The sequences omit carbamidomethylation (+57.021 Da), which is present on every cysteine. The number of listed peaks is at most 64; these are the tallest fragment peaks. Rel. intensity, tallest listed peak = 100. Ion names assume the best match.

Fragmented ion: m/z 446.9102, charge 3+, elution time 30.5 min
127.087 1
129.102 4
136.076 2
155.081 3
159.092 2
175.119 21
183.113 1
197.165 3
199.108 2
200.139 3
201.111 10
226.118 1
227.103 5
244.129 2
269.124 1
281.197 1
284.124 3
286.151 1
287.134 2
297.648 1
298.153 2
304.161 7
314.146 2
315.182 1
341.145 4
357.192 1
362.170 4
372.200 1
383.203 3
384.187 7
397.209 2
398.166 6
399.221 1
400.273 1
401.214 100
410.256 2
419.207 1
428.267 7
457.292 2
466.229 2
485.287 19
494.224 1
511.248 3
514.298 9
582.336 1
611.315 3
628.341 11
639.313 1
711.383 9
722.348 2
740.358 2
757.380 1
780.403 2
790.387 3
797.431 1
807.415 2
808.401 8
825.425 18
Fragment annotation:
175.119  y1+
304.161  y2+
401.214  y3+
201.111  y3++
514.298  y4+
628.341  y5+
757.380  y6+
315.182  b2+
428.267  b3+
485.287  b4+
582.336  b5+
711.383  b6+
825.425  b7+
286.151  y2-H2O+
287.134  y2-NH3+
383.203  y3-H2O+
384.187  y3-NH3+
611.315  y5-NH3+
740.358  y6-NH3+
419.207  y7-NH3++
298.153  b2-NH3+
410.256  b3-H2O+
807.415  b7-H2O+
808.401  b7-NH3+
400.273  a3+
457.292  a4+
797.431  a7+
127.087  internal GP-CO
155.081  internal GP
199.108  internal PE-CO
227.103  internal PE
284.124  internal GPE
341.145  internal PEN
357.192  internal WLG
397.209  internal LGPE
398.166  internal GPEN
159.092  Imm-W
ID: KWLGPENIPER
P(correct): 99%
Modified residues: none; Chemical formula: C61H95N17O17; Calculated mass: 1337.7092 Da; Mass error: -0.3 ppm; Intensity explained: 87%; Cleavages seen: 9 of 10; Measured neutral mass: 1337.709 Da

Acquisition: Experimental condition: run type: standard. MS2 fragmentation method: HCD. No biological sample was used; the peptides were synthesised.